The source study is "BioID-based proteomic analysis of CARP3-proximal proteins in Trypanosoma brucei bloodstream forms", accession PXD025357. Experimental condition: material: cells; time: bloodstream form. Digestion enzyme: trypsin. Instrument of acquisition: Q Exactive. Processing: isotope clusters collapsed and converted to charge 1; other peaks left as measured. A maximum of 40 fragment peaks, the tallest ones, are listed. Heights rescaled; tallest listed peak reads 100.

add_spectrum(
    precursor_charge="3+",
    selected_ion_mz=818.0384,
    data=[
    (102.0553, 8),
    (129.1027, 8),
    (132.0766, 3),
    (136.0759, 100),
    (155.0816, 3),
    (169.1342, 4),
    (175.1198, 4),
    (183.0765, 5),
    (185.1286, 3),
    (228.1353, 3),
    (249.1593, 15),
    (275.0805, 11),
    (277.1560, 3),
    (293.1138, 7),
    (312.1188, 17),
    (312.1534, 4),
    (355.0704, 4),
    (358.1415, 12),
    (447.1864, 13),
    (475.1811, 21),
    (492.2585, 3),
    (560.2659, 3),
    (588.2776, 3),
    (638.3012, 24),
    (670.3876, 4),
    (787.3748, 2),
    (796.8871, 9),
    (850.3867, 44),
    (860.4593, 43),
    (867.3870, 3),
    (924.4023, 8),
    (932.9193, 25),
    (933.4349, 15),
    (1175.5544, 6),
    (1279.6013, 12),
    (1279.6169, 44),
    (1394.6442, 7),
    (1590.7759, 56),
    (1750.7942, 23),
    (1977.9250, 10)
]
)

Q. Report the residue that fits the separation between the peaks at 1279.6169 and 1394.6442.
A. Peak-to-peak difference 115.0273; matches aspartate (D), residue mass 115.0269.

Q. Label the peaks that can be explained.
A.
m/z 638.3012: y4
m/z 850.3867: y6
m/z 1279.6169: y10
m/z 1394.6442: y11
m/z 1590.7759: y13
m/z 1750.7942: y14
m/z 932.9193: y15++
m/z 1977.9250: y16
m/z 183.0765: b2
m/z 312.1188: b3
m/z 475.1811: b4
m/z 787.3748: y13-NH3++
m/z 867.3870: y14-NH3++
m/z 924.4023: y15-NH3++
m/z 155.0816: a2
m/z 447.1864: a4
m/z 228.1353: int. IN
m/z 249.1593: int. YI-CO
m/z 275.0805: int. NC(cam)
m/z 277.1560: int. YI
m/z 293.1138: int. EY
m/z 312.1534: int. PVD
m/z 102.0553: imm E
m/z 136.0759: imm Y

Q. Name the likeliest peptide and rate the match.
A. (pyro)-QAEYINC(cam)PVDGPFKPDHYRY (confident, 99%)

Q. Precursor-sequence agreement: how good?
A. The calculated m/z is 818.0391, so the error is -0.8 ppm.

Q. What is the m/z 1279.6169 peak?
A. That's y10 at m/z 1279.6169, in other words the last 10 residues (GPFKPDHYRY), charge 1+.